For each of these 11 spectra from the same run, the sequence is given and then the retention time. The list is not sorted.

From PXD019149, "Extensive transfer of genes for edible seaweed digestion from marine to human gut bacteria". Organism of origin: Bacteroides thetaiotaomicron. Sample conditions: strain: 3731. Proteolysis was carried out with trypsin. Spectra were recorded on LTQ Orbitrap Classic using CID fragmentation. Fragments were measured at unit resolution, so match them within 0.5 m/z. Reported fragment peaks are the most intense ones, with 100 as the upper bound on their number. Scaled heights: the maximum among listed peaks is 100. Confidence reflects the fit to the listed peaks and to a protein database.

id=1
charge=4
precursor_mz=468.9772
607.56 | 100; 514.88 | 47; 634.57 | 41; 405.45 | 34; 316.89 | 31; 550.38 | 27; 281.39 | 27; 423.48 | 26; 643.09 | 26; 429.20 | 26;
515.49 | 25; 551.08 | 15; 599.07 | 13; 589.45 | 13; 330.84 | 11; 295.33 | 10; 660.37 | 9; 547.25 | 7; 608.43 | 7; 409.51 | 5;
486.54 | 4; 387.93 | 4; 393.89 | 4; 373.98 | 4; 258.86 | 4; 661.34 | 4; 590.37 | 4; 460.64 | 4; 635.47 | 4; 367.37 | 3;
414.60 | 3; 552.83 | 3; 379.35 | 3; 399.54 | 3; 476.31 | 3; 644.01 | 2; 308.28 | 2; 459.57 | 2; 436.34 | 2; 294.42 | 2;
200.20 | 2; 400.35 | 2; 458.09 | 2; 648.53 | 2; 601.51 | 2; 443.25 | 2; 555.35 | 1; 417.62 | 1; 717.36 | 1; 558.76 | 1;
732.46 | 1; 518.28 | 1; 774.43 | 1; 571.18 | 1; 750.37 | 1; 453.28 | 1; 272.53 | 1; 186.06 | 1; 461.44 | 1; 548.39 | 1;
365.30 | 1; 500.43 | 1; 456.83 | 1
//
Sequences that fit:
1. AKEFIANAGNAEHM[Oxidation]PEK | very high, 99%
Fragment assignments:
607.56 → y11²⁺
514.88 → y9²⁺
405.45 → y11³⁺
550.38 → y10²⁺
423.48 → b8²⁺
643.09 → y12²⁺
429.20 → y7²⁺ or y12³⁺
589.45 → b5
330.84 → b6²⁺
295.33 → b5²⁺
660.37 → b6
387.93 → b7²⁺
393.89 → y6²⁺
661.34 → b6 13C
590.37 → b5 13C
476.31 → b4
tR = 33.4 min

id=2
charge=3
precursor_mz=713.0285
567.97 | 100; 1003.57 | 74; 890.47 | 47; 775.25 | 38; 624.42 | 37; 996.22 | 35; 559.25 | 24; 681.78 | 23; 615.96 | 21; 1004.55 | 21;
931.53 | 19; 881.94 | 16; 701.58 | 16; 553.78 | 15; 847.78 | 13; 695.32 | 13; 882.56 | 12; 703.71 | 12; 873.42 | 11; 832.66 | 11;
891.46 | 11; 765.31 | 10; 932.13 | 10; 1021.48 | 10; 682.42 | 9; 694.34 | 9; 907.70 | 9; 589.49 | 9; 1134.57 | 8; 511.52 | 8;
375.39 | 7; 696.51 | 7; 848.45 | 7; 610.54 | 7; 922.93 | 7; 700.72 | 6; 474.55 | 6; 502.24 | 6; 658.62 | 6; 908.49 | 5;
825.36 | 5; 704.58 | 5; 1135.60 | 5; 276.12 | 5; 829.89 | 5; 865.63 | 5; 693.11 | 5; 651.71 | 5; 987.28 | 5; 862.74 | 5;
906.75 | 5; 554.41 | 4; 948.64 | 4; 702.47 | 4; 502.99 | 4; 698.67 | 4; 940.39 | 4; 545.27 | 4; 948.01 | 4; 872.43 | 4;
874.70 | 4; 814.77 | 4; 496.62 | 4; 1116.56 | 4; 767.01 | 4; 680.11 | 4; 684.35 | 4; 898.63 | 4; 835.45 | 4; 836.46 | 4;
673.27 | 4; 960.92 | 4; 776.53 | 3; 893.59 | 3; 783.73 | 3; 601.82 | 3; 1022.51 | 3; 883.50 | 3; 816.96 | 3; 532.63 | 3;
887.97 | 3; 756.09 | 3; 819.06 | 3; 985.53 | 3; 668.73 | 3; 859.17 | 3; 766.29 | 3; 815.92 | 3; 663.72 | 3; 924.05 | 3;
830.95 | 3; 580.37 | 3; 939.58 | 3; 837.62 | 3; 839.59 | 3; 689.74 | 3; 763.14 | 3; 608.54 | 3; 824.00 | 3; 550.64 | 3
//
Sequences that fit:
1. ADHVNALWNIIDWDVVEK | very high, 99%
Fragment assignments:
567.97 → b10²⁺
1003.57 → y8
890.47 → y7
775.25 → y6 or b13²⁺
624.42 → b11²⁺
996.22 → b17²⁺
681.78 → b12²⁺
1004.55 → y8 13C
931.53 → b16²⁺
881.94 → b15²⁺
832.66 → b14²⁺
891.46 → y7 13C
765.31 → y12²⁺
1021.48 → b9
907.70 → y15²⁺
589.49 → y5
1134.57 → b10
511.52 → b9²⁺
1135.60 → b10 13C
276.12 → y2
1022.51 → b9 13C
tR = 77.0 min

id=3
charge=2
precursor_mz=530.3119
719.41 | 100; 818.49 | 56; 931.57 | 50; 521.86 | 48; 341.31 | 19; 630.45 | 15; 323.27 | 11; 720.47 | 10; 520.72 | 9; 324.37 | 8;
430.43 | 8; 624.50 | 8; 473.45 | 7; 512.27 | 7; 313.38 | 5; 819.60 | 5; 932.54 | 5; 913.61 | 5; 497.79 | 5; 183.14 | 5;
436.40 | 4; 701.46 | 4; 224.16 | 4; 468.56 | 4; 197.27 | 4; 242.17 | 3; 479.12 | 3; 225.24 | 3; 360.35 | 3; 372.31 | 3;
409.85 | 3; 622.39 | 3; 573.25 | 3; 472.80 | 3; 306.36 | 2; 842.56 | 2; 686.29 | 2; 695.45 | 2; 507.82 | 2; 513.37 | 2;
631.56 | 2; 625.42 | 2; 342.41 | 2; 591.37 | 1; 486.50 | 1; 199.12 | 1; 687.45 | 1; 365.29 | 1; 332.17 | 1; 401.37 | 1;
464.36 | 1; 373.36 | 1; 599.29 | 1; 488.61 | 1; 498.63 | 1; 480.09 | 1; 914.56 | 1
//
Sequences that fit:
1. KIVPGEAFAK | very high, 99%
Fragment assignments:
719.41 → y7
818.49 → y8
931.57 → y9
341.31 → b3
323.27 → b3-H2O
720.47 → y7 13C
624.50 → b6
313.38 → a3
819.60 → y8 13C
932.54 → y9 13C
436.40 → y4
701.46 → y7-H2O
224.16 → b2-H2O
242.17 → b2
360.35 → y7²⁺
409.85 → y8²⁺
622.39 → y6
842.56 → b8
695.45 → b7
625.42 → b6 13C
365.29 → y3
tR = 36.1 min

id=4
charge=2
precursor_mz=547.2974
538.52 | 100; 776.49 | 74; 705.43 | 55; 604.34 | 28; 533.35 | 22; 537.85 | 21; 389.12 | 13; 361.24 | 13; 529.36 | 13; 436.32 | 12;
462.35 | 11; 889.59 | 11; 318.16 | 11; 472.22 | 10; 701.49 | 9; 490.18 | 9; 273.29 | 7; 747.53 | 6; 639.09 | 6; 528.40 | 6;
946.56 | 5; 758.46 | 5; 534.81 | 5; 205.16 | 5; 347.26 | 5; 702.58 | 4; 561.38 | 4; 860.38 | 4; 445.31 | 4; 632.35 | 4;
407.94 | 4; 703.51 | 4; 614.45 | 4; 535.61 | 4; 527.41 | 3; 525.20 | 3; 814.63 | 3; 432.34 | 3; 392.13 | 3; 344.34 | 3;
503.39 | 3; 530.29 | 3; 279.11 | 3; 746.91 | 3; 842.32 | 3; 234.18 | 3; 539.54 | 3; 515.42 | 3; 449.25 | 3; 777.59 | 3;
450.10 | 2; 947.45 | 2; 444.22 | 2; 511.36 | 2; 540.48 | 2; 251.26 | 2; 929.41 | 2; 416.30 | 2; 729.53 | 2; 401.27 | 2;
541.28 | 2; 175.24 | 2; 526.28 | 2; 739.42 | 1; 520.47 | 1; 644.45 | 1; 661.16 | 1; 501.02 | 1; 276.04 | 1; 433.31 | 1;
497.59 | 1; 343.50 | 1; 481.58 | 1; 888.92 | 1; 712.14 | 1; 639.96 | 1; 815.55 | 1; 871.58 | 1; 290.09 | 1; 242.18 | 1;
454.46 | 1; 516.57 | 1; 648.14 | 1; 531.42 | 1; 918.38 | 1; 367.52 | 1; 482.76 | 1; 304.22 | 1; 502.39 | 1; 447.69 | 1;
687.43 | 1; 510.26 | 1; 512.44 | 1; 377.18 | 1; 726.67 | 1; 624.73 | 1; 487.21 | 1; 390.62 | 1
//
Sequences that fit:
1. FGIATAADLSK | very high, 99%
Fragment assignments:
538.52 → prec-H2O²⁺
776.49 → y8
705.43 → y7
604.34 → y6
533.35 → y5
389.12 → b4 or y8²⁺
361.24 → a4
436.32 → y9-H2O²⁺
462.35 → y4
889.59 → y9
318.16 → b3
472.22 → b5-H2O
490.18 → b5
747.53 → b8
946.56 → y10
758.46 → y8-H2O
205.16 → b2
347.26 → y3
561.38 → b6
860.38 → b9
632.35 → b7
614.45 → b7-H2O
234.18 → y2
515.42 → y5-H2O
777.59 → y8 13C
444.22 → y4-H2O
516.57 → y5-H2O 13C
tR = 49.8 min

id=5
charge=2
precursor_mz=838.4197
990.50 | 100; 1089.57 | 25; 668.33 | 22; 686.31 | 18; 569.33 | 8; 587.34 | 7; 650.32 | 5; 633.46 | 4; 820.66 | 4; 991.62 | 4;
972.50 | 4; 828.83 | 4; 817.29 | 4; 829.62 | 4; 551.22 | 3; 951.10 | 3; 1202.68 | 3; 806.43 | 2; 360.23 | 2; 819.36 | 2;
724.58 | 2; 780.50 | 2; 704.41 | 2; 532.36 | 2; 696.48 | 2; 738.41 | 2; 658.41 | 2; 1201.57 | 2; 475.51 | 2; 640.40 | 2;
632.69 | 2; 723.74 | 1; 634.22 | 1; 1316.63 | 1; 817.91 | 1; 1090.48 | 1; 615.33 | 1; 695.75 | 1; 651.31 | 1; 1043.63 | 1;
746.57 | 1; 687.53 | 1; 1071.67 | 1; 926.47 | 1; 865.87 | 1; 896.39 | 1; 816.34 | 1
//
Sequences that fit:
1. VTEGSIVPLM[Oxidation]TGDGQR | very high, 99%
Fragment assignments:
990.50 → y9
1089.57 → y10
668.33 → b7-H2O
686.31 → b7
569.33 → b6-H2O
587.34 → b6
633.46 → y6
991.62 → y9 13C
972.50 → y9-H2O
1202.68 → y11
360.23 → y3
1316.63 → b13
1090.48 → y10 13C
1043.63 → b10
tR = 46.7 min

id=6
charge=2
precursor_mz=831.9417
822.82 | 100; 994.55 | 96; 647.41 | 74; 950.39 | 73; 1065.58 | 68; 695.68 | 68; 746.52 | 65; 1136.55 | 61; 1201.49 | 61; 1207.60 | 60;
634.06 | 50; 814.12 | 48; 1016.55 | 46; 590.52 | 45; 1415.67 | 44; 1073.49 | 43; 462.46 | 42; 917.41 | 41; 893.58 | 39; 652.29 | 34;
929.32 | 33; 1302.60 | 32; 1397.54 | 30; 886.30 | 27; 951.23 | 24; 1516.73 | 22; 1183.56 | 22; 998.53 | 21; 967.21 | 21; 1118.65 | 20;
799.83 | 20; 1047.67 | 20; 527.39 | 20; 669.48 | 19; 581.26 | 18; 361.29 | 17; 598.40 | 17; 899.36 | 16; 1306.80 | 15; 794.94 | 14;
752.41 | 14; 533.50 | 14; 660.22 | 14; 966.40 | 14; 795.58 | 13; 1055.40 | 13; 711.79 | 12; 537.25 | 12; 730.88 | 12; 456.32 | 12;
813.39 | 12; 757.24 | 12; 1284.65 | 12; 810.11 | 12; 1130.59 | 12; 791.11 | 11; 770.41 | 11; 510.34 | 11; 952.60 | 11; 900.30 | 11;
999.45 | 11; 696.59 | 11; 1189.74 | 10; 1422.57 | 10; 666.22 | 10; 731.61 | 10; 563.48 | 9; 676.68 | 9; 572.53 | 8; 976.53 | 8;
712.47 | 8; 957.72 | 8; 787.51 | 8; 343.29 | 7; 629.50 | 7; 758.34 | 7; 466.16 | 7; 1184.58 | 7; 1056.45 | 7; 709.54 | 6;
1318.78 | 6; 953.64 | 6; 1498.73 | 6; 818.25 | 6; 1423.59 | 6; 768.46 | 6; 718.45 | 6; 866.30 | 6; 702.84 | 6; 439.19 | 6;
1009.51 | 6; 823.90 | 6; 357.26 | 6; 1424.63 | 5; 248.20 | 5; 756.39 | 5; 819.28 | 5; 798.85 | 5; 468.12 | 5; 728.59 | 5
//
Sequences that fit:
1. LNEVAAATM[Oxidation]VGGATLTK | very high, 99%
Fragment assignments:
822.82 → prec-H2O²⁺
994.55 → y10
647.41 → y7
1065.58 → y11
746.52 → y8
1136.55 → y12
1201.49 → b13
1207.60 → y13
1016.55 → b10
590.52 → y6
1415.67 → b15
1073.49 → b11
462.46 → y4
917.41 → b9
893.58 → y9
652.29 → b7-NH3
1302.60 → b14
1516.73 → b16
1183.56 → b13-H2O
998.53 → b10-H2O
1118.65 → y12-H2O
527.39 → b5
669.48 → b7
581.26 → b6-NH3
361.29 → y3
598.40 → b6
899.36 → b9-H2O
1306.80 → y14
752.41 → b8-H2O
533.50 → y5 or y11²⁺
1055.40 → b11-H2O
456.32 → b4
1284.65 → b14-H2O
1130.59 → b12
770.41 → b8
510.34 → b5-NH3
900.30 → b9-H2O 13C
1189.74 → y13-H2O
976.53 → y10-H2O
343.29 → y3-H2O
629.50 → y7-H2O
709.54 → y15-H2O²⁺
1498.73 → b16-H2O
718.45 → y15²⁺
439.19 → b4-NH3
357.26 → b3
248.20 → y2
728.59 → y8-H2O
tR = 47.3 min

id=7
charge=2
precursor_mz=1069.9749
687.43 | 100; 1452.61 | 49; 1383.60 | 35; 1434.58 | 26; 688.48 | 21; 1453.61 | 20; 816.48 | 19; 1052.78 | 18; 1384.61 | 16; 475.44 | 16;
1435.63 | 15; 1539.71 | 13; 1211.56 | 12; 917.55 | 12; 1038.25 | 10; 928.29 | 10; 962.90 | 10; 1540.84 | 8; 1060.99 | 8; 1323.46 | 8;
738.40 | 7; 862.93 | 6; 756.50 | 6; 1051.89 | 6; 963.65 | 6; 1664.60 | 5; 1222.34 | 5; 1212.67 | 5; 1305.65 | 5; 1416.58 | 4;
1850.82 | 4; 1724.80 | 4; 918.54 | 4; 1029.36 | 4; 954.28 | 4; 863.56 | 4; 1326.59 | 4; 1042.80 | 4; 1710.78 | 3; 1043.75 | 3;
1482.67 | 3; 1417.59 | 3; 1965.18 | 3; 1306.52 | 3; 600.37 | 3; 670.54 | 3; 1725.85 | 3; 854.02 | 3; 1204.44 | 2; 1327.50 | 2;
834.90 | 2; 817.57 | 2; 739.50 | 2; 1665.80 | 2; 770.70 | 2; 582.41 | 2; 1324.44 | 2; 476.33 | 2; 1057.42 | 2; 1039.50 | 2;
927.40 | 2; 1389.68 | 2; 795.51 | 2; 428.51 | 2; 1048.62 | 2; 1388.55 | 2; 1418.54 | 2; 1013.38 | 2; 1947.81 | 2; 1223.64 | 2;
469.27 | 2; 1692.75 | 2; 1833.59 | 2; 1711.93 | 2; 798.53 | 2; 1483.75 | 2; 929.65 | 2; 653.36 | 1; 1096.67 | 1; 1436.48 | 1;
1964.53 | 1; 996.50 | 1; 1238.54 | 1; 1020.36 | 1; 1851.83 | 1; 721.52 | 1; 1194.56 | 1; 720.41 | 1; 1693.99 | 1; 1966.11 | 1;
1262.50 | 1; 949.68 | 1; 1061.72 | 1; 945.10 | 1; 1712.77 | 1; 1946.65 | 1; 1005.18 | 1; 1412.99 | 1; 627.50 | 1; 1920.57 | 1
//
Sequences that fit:
1. ITAEGQGVGDM[Oxidation]FTEPDWNR | very high, 99%
Fragment assignments:
687.43 → y5
1452.61 → b14
1383.60 → y11
1434.58 → b14-H2O
688.48 → y5 13C
1453.61 → b14 13C
816.48 → y6
1384.61 → y11 13C
475.44 → y3
1539.71 → y13
1211.56 → y9
917.55 → y7
928.29 → b10
962.90 → y17²⁺
1540.84 → y13 13C
1060.99 → prec-H2O²⁺
1323.46 → b13
738.40 → b8-H2O
862.93 → y15²⁺
756.50 → b8
1664.60 → b16
1212.67 → y9 13C
1305.65 → b13-H2O
1850.82 → b17
1724.80 → y15
918.54 → y7 13C
1326.59 → y10
1482.67 → y12
600.37 → b6
1725.85 → y15 13C
1204.44 → b12-H2O
1327.50 → y10 13C
817.57 → y6 13C
1665.80 → b16 13C
582.41 → b6-H2O
1324.44 → b13 13C
476.33 → y3 13C
1057.42 → b11-H2O
1483.75 → y12 13C
1851.83 → b17 13C
tR = 55.9 min

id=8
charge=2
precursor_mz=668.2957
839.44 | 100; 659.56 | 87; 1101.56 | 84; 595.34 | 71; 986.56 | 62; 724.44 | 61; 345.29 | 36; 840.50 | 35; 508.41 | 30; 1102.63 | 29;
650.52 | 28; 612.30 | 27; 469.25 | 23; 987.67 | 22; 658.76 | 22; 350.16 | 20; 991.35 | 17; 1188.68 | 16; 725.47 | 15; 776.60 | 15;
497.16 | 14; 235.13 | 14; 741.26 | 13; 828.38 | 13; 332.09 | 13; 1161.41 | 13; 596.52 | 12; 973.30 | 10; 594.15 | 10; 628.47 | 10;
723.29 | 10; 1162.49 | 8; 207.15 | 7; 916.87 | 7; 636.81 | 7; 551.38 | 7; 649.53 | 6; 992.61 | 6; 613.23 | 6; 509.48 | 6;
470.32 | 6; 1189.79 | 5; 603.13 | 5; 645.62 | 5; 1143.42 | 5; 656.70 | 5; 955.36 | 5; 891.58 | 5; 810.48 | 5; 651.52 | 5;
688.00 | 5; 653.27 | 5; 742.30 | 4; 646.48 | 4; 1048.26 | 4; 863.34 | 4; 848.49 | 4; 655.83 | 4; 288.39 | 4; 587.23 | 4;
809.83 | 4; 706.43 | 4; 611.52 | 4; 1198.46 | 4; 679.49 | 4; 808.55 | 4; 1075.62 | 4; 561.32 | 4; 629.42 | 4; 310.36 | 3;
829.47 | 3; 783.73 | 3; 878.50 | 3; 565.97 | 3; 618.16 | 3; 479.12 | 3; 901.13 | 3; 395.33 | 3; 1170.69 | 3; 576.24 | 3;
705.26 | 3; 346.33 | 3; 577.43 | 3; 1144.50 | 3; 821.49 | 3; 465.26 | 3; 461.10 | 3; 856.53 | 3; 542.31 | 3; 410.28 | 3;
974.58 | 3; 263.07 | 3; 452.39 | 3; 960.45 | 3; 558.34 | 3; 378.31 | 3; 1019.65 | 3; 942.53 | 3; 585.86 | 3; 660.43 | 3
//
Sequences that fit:
1. FSDFDESYGLR | very high, 99%
Fragment assignments:
839.44 → y7
659.56 → prec-H2O²⁺
1101.56 → y9
595.34 → y5
986.56 → y8
724.44 → y6
345.29 → y3
840.50 → y7 13C
508.41 → y4
1102.63 → y9 13C
612.30 → b5
469.25 → a4
987.67 → y8 13C
350.16 → b3
991.35 → b8
1188.68 → y10
725.47 → y6 13C
497.16 → b4
235.13 → b2
741.26 → b6
828.38 → b7
332.09 → b3-H2O
1161.41 → b10
596.52 → y5 13C
723.29 → b6-H2O
1162.49 → b10 13C
207.15 → a2
613.23 → b5 13C
509.48 → y4 13C
1189.79 → y10 13C
742.30 → b6 13C
288.39 → y2
706.43 → y6-H2O
829.47 → b7 13C
821.49 → y7-H2O
tR = 55.2 min

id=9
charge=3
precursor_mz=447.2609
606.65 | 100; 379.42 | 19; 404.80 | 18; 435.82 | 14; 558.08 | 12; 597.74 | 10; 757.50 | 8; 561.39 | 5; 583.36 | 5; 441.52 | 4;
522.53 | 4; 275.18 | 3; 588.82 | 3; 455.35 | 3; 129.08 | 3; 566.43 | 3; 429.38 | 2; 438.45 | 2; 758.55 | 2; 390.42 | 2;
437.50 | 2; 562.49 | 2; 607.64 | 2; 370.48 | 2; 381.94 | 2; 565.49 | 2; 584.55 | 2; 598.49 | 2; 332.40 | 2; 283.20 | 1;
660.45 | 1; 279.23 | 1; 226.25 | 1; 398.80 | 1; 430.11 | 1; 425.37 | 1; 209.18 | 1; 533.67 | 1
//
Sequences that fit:
1. KPAASKPVTQGQK | very high, 99%
Fragment assignments:
606.65 → y12²⁺
379.42 → y7²⁺
404.80 → y12³⁺
558.08 → y11²⁺
597.74 → b12²⁺ or y12-H2O²⁺
757.50 → y7
561.39 → y5
583.36 → b6
522.53 → y10²⁺
275.18 → y2
455.35 → b5
566.43 → b6-NH3
758.55 → y7 13C
562.49 → y5 13C
584.55 → b6 13C
660.45 → y6
tR = 15.8 min

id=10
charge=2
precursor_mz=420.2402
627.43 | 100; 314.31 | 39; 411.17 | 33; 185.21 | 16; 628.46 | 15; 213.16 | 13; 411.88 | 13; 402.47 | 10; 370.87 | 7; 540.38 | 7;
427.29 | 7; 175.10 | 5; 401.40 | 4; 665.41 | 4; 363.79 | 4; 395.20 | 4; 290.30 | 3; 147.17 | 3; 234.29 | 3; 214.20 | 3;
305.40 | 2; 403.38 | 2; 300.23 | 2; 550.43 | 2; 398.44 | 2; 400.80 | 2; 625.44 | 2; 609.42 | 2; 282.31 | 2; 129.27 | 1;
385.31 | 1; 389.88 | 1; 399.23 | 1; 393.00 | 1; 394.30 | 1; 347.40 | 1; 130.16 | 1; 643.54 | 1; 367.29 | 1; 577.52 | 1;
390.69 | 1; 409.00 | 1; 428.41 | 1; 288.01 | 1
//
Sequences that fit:
1. VISIHDR | very high, 99%
Fragment assignments:
627.43 → y5
314.31 → y5²⁺
411.17 → prec-H2O²⁺
185.21 → a2
628.46 → y5 13C
213.16 → b2
370.87 → y6²⁺
540.38 → y4
427.29 → y3
175.10 → y1
665.41 → b6
290.30 → y2
300.23 → b3
550.43 → b5
428.41 → y3 13C
tR = 23.3 min

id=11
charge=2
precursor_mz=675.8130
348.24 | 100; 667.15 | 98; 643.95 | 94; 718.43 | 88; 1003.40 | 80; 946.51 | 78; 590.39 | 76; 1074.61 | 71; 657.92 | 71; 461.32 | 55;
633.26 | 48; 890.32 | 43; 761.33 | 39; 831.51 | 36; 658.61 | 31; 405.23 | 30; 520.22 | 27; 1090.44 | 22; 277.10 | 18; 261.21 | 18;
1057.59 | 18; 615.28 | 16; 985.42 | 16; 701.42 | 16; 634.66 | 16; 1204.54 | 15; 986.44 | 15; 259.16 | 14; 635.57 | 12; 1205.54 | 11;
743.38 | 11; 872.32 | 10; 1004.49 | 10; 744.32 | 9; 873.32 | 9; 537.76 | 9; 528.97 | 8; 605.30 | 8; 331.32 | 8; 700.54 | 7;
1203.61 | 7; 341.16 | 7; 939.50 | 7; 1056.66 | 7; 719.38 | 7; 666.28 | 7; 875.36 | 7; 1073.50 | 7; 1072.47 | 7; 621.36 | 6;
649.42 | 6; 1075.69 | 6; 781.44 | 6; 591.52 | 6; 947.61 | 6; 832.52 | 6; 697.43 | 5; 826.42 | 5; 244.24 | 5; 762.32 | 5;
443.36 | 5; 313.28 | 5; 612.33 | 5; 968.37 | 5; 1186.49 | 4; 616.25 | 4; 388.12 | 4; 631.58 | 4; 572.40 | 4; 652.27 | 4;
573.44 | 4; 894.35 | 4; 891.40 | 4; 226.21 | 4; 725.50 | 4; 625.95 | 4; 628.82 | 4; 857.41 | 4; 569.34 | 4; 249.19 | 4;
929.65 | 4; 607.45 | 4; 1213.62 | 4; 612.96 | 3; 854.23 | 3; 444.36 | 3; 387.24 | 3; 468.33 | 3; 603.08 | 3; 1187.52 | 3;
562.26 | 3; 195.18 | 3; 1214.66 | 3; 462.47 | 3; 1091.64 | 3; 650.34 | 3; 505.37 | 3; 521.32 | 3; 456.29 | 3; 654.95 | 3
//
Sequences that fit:
1. M[Oxidation]EQDLQELSNK | very high, 99%
Fragment assignments:
348.24 → y3
667.15 → prec-H2O²⁺
718.43 → y6
1003.40 → b8
946.51 → y8
590.39 → y5
1074.61 → y9
461.32 → y4
633.26 → b5
890.32 → b7
761.33 → b6
831.51 → y7
405.23 → b3
520.22 → b4
1090.44 → b9
277.10 → b2
261.21 → y2
1057.59 → y9-NH3
615.28 → b5-H2O
985.42 → b8-H2O
701.42 → y6-NH3
1204.54 → b10
259.16 → b2-H2O
1205.54 → b10 13C
743.38 → b6-H2O
872.32 → b7-H2O
1004.49 → b8 13C
537.76 → y9²⁺
605.30 → a5
1203.61 → y10
1056.66 → y9-H2O
719.38 → y6 13C
1073.50 → b9-NH3
1072.47 → b9-H2O
1075.69 → y9 13C
591.52 → y5 13C
947.61 → y8 13C
832.52 → y7 13C
244.24 → y2-NH3
762.32 → b6 13C
443.36 → y4-H2O
388.12 → b3-NH3
572.40 → y5-H2O
891.40 → b7 13C
249.19 → a2
387.24 → b3-H2O
462.47 → y4 13C
521.32 → b4 13C
tR = 32.0 min